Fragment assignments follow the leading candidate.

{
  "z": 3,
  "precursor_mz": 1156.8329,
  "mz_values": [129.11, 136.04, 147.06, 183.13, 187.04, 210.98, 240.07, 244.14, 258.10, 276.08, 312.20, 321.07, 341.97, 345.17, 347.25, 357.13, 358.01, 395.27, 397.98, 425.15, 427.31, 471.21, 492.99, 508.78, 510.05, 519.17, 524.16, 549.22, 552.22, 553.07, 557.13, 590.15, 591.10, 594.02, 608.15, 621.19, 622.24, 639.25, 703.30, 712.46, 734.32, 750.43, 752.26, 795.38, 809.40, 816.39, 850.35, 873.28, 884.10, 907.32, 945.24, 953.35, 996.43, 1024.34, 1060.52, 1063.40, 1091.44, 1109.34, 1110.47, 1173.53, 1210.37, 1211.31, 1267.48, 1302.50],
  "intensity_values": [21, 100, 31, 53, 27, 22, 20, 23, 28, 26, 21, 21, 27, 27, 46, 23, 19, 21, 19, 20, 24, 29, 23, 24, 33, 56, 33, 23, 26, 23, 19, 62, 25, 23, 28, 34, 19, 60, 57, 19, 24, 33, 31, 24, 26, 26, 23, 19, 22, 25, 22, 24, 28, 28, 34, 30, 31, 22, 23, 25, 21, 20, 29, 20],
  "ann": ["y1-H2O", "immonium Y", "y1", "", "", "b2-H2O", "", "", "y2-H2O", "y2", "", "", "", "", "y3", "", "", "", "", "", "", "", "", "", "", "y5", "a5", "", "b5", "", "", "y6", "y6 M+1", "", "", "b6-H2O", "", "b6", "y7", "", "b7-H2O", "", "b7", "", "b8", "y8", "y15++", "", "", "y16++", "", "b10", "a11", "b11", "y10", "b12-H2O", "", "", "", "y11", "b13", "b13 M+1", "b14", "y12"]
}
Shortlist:
#1 LDDAHSLGSGAGEGYEPIS[Phospho]DDELDEILAGDAEK (95%)
Modified residues: phosphorylation on S19 | Formula: C142H219N36O63P | Calculated mass: 3467.4777 Da | Precursor error: -0.2 ppm | Source protein: Zinc finger CCCH domain-containing protein 13 (Zc3h13, E9Q784) | Residues: 1508-1540 | Precursor neutral mass: 3467.477 Da

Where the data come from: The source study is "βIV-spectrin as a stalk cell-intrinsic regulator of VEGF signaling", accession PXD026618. Sampled organism(s): Mus musculus. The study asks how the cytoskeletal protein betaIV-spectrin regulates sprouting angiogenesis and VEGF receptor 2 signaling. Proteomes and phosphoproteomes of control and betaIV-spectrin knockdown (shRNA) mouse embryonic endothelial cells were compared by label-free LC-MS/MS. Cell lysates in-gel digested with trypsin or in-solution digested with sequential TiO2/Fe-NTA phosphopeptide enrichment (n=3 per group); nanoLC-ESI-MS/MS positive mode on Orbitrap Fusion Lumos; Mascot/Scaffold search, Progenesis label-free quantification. Sample conditions: material: endothelial cells; extract: phosphopeptide enrichment, TiO2. The mass spectrometer was Orbitrap Fusion Lumos. The fragment scans are low resolution (about ±0.5 m/z).